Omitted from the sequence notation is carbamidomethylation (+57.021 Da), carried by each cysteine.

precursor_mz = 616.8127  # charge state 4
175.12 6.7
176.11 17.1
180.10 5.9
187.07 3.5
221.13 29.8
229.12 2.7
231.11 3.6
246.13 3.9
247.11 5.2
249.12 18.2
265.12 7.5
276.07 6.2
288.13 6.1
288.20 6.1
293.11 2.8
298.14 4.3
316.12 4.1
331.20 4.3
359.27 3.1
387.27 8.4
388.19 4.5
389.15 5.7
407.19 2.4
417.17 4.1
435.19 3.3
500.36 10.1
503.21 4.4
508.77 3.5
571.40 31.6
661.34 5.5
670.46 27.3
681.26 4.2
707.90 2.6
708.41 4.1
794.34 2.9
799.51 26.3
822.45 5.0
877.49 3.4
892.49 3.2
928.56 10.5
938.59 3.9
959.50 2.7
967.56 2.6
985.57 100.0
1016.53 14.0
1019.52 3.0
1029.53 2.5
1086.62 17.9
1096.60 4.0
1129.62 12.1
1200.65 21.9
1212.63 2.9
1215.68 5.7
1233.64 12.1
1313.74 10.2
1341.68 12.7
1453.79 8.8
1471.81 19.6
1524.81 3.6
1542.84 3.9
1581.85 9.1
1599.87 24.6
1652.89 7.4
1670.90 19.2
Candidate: EYLDCLAGAGTLALGHNHPDVLK
Match confidence: high, 99%
Modifications: only the fixed ones
Molecular formula: C108H170N30O34S
Explained intensity: 32%
Bonds covered: 15 of 22
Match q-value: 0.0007
Neutral mass: 2463.222 Da
Residues the ladder does not order: E1-Y2, L3-C5, H18-D20, V21-K23
Peak identities: a2 265.12 | b2 293.11 | y3 359.27 | b3-H2O 388.19 | int LDC 389.15 | b4-H2O 503.21 | y9²⁺ 508.77 | b5 681.26 | y13²⁺ 707.90 | y6 708.41 | b6 794.34 | y7 822.45 | y18²⁺ 892.49 | y8 959.50 | y9 1016.53 | y10 1129.62 | y11 1200.65 | y12 1313.74 | y14-H2O 1453.79 | y14 1471.81 | y15 1542.84 | y16-H2O 1581.85 | y16 1599.87 | y17-H2O 1652.89 | y17 1670.90

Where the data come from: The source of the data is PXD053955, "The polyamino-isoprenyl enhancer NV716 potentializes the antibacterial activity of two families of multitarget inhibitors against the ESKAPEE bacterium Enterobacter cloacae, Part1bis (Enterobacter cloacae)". The analysed material came from Enterobacter cloacae. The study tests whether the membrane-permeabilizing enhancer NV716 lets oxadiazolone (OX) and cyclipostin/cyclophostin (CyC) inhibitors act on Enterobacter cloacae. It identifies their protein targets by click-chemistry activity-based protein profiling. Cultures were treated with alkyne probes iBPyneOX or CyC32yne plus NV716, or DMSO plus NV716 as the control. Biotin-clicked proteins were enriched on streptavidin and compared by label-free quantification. Sample conditions: strain: ATCC 23355; material: cell lysate; extract: streptavidin enrichment of click-labelled proteins. Cleaved with trypsin. Spectra from Q Exactive Plus. Fragment m/z values are singly charged equivalents where a charge could be assigned, and as recorded otherwise.